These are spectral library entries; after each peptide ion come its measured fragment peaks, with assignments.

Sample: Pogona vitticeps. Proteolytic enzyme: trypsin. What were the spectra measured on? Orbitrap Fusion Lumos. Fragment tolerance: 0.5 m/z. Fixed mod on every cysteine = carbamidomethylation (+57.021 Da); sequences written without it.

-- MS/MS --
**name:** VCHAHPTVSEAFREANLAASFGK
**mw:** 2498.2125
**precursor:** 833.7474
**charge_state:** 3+
397.3,18.7 b3
468.2,19.2 b4
577.6,16.3
605.4,31.6 b5
640.8,12.5
667.2,18.7
691.4,22.3 y13++
693.5,12.8 y7
711.3,10.8
715.5,12.8
720.6,15.9
741.1,11.6
747.4,82.3
753.4,14.4
759.9,15.6
778.2,14.1
780.2,24.6
784.0,14.4
788.3,15.4
793.5,13.8
795.4,20.1
800.7,31.7 y22+++
807.5,15.1 y8
809.6,12.6
813.4,16.3
815.5,17.9
821.9,25.2
855.4,13.1
861.1,33.8
870.5,12.1
879.5,11.2
888.2,12.5
899.2,24.1
903.6,13.0
906.3,12.2
926.8,14.6
931.1,15.7
935.5,18.4
938.9,15.5
948.1,100.0 y18++
956.0,15.6
965.2,30.4
977.7,20.9
986.3,13.5
989.2,12.2
995.5,19.6
1007.7,26.0 y10
1011.5,13.9
1016.4,53.7 y19++
1027.0,12.5
1031.2,26.3
1044.3,24.6
1052.3,65.8 y20++
1073.1,14.6
1075.3,22.4 b20++
1086.7,14.4
1100.7,11.6 b10-H2O
1115.0,20.0
1120.8,33.4 y21++
1134.4,14.5
1139.5,13.2
1148.9,23.8 b21++
1185.3,15.9
1355.2,12.7
How sure: high, 99%

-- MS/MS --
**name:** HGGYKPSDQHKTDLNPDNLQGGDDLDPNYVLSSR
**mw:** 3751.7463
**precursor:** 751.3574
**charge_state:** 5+
212.2,9.0
230.1,9.5
327.2,8.8
349.3,8.6 y3
462.3,27.4 y4
468.5,34.9 y8++
554.4,11.2 b10++
561.4,26.7 y5
631.4,19.1
663.5,11.3
669.0,34.4 b12++ or b18+++
669.9,14.9
674.7,8.9
683.4,19.4
691.7,8.6
697.6,10.4
701.4,15.8
706.8,31.0 b19+++
707.6,14.8
724.4,26.8 y6
726.6,10.6
744.0,16.4
747.3,39.6
749.2,16.8
758.2,11.6
768.6,10.2
782.5,13.5
785.5,13.2
787.7,9.4
803.8,10.1
810.9,10.4
812.1,18.3
815.3,9.9
820.6,8.9
831.6,16.8
839.7,45.4 b15++
840.7,19.7
842.4,10.5 b8
850.7,9.4
864.4,26.2
867.8,9.1
897.5,68.6
901.7,8.6
912.5,9.3
918.6,17.3
922.5,9.0
928.9,8.4
933.8,10.7
935.5,100.0 y8
940.3,21.1
948.2,33.8
951.8,9.4
994.4,8.5
1002.8,9.0
1003.6,27.9
1012.5,24.0
1018.7,10.1
1050.6,45.2 y9
1059.7,28.2 b19++
1069.7,9.9
1078.9,9.9
1115.8,9.5
1120.9,18.5
1123.7,17.2 b20++
How sure: high, 99%

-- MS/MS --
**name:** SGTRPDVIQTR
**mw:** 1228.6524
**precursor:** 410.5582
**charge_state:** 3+
175.2,12.5 y1
195.2,21.7
230.5,6.0
241.2,6.0
255.3,5.6
259.2,9.2 y2-NH3 or y4++
272.2,7.4
276.2,15.2 y2
282.2,12.4
298.8,13.3 b6-H2O++
312.2,9.1
315.4,5.5
334.2,7.1
340.2,8.8
343.3,14.8
348.3,5.3
349.8,8.8
357.1,7.8
369.2,8.1
370.3,6.1
372.2,7.5
384.7,7.2
386.2,13.6 y3-H2O
387.2,19.1 y3-NH3
390.3,5.3
392.3,25.4
401.3,9.6
402.2,6.4
404.3,82.2 y3
406.6,7.2
414.9,6.8 y7++
457.5,5.2
460.3,7.6
464.0,17.4
470.4,7.5
484.5,6.1
492.9,10.1 y8++
498.4,6.7
506.3,6.5
510.3,5.7
515.4,10.0
517.4,46.6 y4
519.5,5.4
527.3,11.8
528.4,7.3
534.7,9.4
543.5,60.6 y9++
555.3,8.2
557.5,5.6
563.1,18.2
572.0,100.0 y10++
596.3,18.9 b6-H2O
602.3,9.7
604.3,8.2
614.3,89.0 b6
616.4,11.4 y5
626.4,6.0
672.4,6.6
685.4,6.3
695.4,16.6 b7-H2O
713.4,70.9 b7
731.5,5.2 y6
826.5,5.7 b8
828.5,17.8 y7
How sure: high, 99%